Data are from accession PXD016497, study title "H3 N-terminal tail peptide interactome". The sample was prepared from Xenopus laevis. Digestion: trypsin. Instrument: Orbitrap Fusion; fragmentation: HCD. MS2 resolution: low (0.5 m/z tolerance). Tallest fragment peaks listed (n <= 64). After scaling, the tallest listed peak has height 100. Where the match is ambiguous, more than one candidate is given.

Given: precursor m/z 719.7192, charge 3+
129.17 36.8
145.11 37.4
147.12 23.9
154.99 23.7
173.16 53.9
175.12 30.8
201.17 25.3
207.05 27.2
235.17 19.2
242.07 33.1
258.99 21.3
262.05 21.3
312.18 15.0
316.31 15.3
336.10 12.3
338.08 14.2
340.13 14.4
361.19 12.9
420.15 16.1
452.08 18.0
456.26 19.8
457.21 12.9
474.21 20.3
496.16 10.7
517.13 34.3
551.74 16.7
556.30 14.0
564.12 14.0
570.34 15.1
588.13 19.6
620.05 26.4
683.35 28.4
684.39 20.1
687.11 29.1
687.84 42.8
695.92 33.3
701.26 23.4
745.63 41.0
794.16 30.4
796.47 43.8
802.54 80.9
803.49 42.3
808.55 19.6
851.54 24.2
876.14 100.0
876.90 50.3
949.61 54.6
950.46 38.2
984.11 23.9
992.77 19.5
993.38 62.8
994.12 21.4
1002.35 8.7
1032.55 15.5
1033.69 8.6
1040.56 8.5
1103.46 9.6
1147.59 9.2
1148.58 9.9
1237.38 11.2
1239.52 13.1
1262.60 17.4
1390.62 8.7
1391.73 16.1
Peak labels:
| m/z | ion |
|---|---|
| 147.12 | y(1) +K |
| 456.26 | y(4) +PLV |
| 683.35 | y(6) +AR |
| 796.47 | y(7) +I |
| 1032.55 | y(9) +HV |
| 517.13 | y(9)²⁺ |
| 1147.59 | y(10) +D |
| 1390.62 | y(12) +QD |
| 695.92 | y(12)²⁺ |
| 745.63 | y(13)²⁺ +V |
| 802.54 | y(14)²⁺ +N |
| 876.14 | y(15)²⁺ +F |
| 949.61 | y(16)²⁺ +F |
| 993.38 | y(17)²⁺ +S |
| 173.16 | b(2) +AT |
| 851.54 | b(15)²⁺ |
| 129.17 | y(1)-H2O |
| 984.11 | y(17)-H2O²⁺ |
| 154.99 | b(2)-H2O |
| 242.07 | b(3)-H2O |
| 145.11 | a(2) |
| 1262.60 | y(11) or b(11) |
| 1033.69 | y(9) 13C |
Peptide candidates: {"ATSFFNVQDDHVIARPLVK": "99%"}
Modifications: none
Molecular formula: C98H153N27O28
Theoretical neutral mass: 2156.1378 Da
Precursor error: -1.0 ppm
Intensity explained: 50%
Cleavages seen: 12 of 18
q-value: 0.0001
Measured neutral mass: 2156.136 Da
Stretches of unproven order: A1-T2, Q8-D9, H11-V12, A14-R15, P16-V18